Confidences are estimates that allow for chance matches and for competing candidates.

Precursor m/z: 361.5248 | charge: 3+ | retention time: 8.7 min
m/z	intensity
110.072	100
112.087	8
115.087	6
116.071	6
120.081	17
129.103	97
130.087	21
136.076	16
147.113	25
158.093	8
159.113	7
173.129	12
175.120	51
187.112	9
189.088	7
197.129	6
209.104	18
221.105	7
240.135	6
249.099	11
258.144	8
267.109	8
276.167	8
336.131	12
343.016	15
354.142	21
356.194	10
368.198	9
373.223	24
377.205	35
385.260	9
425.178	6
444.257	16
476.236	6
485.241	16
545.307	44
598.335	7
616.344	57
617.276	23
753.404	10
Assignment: LSEHATAPTR (0.99)
Mods: none
Calculated monoisotopic mass: 1081.5516 Da
Share of listed intensity explained: 65%
Bonds covered: 8 of 9
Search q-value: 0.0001
Source protein: Deoxyuridine 5'-triphosphate nucleotidohydrolase, mitochondrial (DUT, P33316)
Protein positions: 119-128
Protein's organism: Homo sapiens
Annotated peaks: imm(H) (110.07), imm(R-NH3) (112.09), y1-NH3 (158.09), a2 (173.13), y1 (175.12), y3++ (187.11), internal HA (209.10), internal EH-H2O (249.10), internal EH (267.11), y2 (276.17), internal SEH-H2O (336.13), internal SEH (354.14), y3-NH3 (356.19), y7-H2O++ (368.20), y3 (373.22), y7++ (377.21), internal SEHA (425.18), y4 (444.26), y9-H2O++ (476.24), y9++ (485.24), y5 (545.31), y6-H2O (598.34), y6 (616.34), y7 (753.40)

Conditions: The specimen is from Homo sapiens. Digestion enzyme: trypsin. Acquired on Orbitrap Fusion Lumos with HCD.